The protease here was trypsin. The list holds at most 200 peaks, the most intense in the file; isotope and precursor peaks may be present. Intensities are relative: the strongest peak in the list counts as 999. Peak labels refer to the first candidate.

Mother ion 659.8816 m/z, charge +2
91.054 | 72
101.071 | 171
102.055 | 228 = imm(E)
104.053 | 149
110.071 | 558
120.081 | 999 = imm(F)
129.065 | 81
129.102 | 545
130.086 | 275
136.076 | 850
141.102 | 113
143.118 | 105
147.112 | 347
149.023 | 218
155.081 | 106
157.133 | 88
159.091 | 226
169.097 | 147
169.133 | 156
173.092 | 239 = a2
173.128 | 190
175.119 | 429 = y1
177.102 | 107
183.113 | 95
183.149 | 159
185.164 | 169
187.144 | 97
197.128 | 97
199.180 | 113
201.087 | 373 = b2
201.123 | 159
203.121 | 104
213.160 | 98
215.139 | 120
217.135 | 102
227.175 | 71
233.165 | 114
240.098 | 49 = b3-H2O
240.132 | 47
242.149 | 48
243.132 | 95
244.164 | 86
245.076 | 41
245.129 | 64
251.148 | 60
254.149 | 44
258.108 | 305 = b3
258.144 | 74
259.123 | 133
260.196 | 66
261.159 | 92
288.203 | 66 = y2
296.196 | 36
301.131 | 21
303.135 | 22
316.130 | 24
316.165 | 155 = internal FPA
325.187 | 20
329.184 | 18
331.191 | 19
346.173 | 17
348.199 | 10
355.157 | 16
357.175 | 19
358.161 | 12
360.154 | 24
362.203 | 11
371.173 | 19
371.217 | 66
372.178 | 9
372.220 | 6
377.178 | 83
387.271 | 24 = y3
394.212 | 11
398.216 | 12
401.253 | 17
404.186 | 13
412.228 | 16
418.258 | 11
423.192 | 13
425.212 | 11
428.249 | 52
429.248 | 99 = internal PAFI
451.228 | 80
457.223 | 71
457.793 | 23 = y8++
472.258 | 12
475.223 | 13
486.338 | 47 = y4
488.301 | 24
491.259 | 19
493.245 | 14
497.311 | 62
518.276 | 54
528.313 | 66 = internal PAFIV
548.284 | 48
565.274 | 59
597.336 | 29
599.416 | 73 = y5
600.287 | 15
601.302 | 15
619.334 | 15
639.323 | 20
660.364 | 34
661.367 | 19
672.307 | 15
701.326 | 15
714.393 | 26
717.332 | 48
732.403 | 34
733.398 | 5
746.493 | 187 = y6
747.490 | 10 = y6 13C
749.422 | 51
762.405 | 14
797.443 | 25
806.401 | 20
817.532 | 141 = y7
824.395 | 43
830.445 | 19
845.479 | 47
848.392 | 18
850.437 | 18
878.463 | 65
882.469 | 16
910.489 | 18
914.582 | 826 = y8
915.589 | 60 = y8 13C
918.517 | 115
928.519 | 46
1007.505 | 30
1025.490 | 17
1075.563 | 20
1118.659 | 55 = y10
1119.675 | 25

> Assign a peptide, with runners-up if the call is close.
AEGFPAFIVVLR [0.99]

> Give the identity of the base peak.
The ion at m/z 120.081 is imm(F), corresponding to the immonium ion of phenylalanine.

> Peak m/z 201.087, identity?
m/z 201.087: b2, the first 2 residues (AE), charge 1+.

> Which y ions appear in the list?
y1, y2, y3, y4, y5, y6, y7, y8 and y10.

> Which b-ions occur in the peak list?
b2 and b3.